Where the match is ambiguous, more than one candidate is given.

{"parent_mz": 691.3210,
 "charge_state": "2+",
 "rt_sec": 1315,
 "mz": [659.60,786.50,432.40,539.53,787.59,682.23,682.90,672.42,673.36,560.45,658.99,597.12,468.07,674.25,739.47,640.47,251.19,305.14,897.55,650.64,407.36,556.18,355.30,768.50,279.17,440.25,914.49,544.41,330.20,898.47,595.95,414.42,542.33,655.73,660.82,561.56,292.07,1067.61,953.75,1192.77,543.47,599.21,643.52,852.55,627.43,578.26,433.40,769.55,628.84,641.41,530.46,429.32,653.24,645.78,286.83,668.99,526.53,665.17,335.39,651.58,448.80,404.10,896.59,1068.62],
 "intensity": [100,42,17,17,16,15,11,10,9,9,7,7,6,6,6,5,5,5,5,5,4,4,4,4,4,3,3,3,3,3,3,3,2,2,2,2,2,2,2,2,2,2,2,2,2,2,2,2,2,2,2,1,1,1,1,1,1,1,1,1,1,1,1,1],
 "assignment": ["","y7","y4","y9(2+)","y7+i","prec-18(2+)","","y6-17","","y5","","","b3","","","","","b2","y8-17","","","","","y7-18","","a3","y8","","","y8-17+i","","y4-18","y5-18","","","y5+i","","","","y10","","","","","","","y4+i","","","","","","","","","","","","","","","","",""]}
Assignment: [Acetyl]-M[Oxidation]DYQPEKPSTK [99%]
Elemental formula: C59H92N14O22S | Matched intensity: 42% | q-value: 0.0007 | Taxon: Magallana gigas

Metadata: Species: Magallana gigas. Sample details: material: gill mitochondria. enzyme=trypsin. Dissociation method: CID. Expect fragment mass errors of up to 0.5 m/z.